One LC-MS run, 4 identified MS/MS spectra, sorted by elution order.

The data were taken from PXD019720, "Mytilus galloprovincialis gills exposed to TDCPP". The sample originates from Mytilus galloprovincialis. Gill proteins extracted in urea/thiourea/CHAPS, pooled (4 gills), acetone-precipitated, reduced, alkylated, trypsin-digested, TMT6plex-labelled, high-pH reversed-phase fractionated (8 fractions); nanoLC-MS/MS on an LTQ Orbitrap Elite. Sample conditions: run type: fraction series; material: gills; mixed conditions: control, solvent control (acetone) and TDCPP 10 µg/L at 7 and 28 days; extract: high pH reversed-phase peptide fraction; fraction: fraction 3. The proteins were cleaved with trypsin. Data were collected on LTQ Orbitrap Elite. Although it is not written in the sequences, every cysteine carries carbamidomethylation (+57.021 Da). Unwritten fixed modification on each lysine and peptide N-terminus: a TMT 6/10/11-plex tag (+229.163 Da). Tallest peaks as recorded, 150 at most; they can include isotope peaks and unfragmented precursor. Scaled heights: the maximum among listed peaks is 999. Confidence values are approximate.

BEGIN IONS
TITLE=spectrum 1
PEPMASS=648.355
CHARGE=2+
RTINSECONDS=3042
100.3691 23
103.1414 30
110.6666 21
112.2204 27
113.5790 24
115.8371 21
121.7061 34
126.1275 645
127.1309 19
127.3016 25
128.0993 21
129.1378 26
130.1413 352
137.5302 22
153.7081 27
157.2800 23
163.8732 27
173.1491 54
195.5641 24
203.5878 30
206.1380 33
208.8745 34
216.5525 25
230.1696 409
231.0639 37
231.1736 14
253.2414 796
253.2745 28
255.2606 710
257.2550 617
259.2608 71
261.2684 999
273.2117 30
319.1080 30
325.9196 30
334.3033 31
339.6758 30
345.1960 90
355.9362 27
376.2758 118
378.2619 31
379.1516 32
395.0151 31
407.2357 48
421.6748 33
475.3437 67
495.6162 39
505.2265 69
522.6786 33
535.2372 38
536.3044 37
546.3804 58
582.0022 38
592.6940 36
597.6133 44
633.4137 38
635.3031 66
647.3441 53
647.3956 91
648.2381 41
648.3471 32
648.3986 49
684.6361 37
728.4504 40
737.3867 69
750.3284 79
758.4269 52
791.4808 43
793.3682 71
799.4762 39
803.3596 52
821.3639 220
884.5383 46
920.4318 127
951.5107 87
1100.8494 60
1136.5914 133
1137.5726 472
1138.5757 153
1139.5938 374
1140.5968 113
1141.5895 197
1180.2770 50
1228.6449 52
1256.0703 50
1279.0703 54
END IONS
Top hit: DCGTSAVK [good, 90%]
Mods: only the fixed ones | Protein's organism: Mytilus galloprovincialis
Assigned peaks:
y1 376.2758
y2 475.3437
y3 546.3804
y4 633.4137
y6 791.4808
y7 951.5107
b1 345.1960
b2 505.2265
b5 750.3284
b6 821.3639
b7 920.4318
b6-H2O 803.3596
a6 793.3682
cleaved tag 230.1696
reporter 126.1275
reporter 127.1309
reporter 129.1378
reporter 130.1413
cleaved tag iso1 231.1736

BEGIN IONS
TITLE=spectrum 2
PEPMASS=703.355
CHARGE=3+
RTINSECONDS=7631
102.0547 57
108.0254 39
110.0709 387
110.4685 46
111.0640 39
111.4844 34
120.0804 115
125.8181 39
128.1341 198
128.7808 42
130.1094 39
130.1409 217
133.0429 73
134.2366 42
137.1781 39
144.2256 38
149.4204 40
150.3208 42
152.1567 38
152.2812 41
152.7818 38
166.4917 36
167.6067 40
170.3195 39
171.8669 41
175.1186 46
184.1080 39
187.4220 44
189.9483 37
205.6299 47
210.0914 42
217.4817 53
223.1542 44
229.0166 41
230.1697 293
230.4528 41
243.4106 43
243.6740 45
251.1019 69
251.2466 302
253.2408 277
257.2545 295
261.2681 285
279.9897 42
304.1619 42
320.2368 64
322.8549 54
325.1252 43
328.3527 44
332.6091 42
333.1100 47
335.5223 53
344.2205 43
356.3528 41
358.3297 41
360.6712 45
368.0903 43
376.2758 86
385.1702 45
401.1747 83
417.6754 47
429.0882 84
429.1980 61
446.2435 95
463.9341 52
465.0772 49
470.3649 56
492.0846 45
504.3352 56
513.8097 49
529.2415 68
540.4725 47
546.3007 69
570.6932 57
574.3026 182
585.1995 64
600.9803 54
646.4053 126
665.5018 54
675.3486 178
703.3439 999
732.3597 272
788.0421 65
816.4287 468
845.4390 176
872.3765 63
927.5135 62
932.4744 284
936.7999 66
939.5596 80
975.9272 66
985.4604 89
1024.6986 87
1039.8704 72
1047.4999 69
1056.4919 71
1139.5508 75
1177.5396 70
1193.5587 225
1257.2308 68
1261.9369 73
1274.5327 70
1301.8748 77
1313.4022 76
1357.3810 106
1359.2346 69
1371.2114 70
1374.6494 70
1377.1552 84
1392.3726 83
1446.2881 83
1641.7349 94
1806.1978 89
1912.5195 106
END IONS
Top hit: ESQELVTCSLSNLNER [firm, 99%]
Mods: only the fixed ones | Protein's organism: Mytilus galloprovincialis
Assigned peaks:
y1 175.1186
y2 304.1619
y6 732.3597
y7 845.4390
y8 932.4744
y10 1193.5587
b2 446.2435
b3 574.3026
b5 816.4287
y3-NH3 401.1747
a3 546.3007
Imm-E 102.0547
Imm-C(cam) 133.0429
cleaved tag 230.1697
reporter 128.1341
reporter 130.1409

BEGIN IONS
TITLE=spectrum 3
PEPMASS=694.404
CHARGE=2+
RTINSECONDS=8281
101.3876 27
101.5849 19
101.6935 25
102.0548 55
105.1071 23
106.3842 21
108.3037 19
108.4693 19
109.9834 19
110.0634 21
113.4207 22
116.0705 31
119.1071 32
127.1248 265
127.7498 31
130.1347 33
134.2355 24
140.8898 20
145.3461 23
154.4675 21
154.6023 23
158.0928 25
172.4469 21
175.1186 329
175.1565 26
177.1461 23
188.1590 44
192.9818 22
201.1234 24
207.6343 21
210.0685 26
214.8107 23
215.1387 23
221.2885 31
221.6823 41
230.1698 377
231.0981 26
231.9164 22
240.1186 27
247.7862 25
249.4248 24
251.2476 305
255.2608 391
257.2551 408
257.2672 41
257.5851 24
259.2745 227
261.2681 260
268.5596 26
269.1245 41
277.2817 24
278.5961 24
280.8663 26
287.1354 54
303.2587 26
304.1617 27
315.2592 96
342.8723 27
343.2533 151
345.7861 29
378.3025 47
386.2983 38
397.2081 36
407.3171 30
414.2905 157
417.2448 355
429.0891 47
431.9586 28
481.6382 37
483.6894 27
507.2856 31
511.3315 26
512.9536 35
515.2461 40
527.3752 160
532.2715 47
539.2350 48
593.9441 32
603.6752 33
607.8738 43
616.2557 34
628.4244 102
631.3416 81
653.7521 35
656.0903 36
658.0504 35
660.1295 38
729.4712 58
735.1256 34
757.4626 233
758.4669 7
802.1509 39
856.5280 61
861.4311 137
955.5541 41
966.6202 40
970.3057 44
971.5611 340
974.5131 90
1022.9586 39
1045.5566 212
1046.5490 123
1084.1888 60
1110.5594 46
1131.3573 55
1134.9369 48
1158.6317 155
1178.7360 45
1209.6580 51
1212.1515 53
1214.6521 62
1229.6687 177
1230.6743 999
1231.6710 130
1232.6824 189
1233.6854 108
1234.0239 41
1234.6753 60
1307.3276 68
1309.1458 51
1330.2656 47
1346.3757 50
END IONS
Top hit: LAITEVDLER [firm, 99%]
Mods: only the fixed ones
Assigned peaks:
y1 175.1186
y2 304.1617
y3 417.2448
y4 532.2715
y5 631.3416
y7 861.4311
y8 974.5131
y9 1045.5566
b1 343.2533
b2 414.2905
b3 527.3752
b4 628.4244
b5 757.4626
b6 856.5280
b7 971.5611
y1-NH3 158.0928
y2-NH3 287.1354
y4-NH3 515.2461
a1 315.2592
a2 386.2983
a5 729.4712
Imm-E 102.0548
cleaved tag 230.1698
reporter 127.1248
reporter 130.1347
b5 iso1 758.4669

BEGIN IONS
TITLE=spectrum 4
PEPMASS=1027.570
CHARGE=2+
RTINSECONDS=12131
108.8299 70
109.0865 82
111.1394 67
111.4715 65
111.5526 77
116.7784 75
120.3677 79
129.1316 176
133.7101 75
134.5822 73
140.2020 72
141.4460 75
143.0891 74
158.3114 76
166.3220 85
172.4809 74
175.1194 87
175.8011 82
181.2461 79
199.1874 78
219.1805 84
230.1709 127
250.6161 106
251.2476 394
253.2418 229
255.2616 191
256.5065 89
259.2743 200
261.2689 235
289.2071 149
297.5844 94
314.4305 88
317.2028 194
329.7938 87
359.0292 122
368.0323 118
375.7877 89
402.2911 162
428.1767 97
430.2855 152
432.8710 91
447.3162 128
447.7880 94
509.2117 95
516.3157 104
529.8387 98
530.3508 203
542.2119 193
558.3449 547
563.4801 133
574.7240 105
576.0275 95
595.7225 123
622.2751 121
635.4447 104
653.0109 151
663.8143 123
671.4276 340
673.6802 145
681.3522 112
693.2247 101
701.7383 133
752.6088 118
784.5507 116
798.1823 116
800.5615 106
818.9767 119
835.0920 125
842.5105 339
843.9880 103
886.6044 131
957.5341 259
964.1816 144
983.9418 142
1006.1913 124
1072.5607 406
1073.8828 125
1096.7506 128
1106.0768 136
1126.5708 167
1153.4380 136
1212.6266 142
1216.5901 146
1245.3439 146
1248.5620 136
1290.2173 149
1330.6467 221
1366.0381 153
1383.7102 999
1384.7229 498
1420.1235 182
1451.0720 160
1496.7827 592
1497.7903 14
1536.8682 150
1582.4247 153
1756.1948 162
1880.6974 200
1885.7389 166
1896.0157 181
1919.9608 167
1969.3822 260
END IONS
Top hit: SLQLPVDDDVINELVR [firm, 99%]
Mods: only the fixed ones | Protein's organism: Mytilus galloprovincialis
Assigned peaks:
y1 175.1194
y4 516.3157
y7 842.5105
y8 957.5341
y9 1072.5607
y12 1383.7102
y13 1496.7827
b1 317.2028
b2 430.2855
b3 558.3449
b4 671.4276
b9 1212.6266
a1 289.2071
a2 402.2911
a3 530.3508
int. PVDDD 542.2119
cleaved tag 230.1709
reporter 129.1316
y12 iso1 1384.7229
y13 iso1 1497.7903